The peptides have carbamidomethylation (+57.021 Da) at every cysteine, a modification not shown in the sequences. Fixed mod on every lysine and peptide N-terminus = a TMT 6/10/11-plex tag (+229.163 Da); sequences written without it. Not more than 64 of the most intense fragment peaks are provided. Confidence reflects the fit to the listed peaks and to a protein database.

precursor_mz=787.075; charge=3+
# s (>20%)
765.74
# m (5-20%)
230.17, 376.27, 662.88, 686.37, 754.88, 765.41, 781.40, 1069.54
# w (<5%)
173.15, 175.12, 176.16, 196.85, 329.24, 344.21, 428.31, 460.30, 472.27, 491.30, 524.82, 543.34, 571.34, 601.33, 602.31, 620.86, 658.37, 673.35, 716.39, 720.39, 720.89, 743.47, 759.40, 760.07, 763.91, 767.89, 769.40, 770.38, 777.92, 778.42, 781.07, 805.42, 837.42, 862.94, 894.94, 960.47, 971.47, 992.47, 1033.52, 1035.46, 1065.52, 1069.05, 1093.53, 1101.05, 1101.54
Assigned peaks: intact tag at 230.17; b1 at 344.21; y1 at 376.27; y4²⁺ at 460.30; b2 at 472.27; y2 at 491.30; y5²⁺ at 524.82; a3 at 543.34; b3 at 571.34; a4 at 658.37; y7²⁺ at 662.88; b4 at 686.37; y8²⁺ at 720.39; y8²⁺ 13C at 720.89; y9²⁺ at 763.91; parent-CH4SO³⁺ at 765.74; b5-CH4SO at 769.40; parent-H2O³⁺ at 781.07; parent-NH3³⁺ at 781.40; y10-CH4SO²⁺ at 805.42; y10²⁺ at 837.42; y11-CH4SO²⁺ at 862.94; y11²⁺ at 894.94; b7-CH4SO at 971.47; b13²⁺ at 992.47; b7 at 1035.46
ID: NQVDM[+15.9949]SDFEEAKDK
Match confidence: 99%
Modified residues: oxidation on M5
Monoisotopic mass: 2358.1982 Da
Share of listed intensity explained: 73%
Observed mass: 2358.203 Da
Order not shown by the fragments: F8-E9, A11-K12

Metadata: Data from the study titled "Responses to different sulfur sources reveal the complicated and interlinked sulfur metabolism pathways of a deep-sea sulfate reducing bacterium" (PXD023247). The specimen is from Oceanidesulfovibrio marinus. Conditions of this sample: run type: fraction series; strain: CS1; material: cells. Protease used: trypsin. Tandem mass spectra were obtained on Q Exactive Plus by means of HCD fragmentation.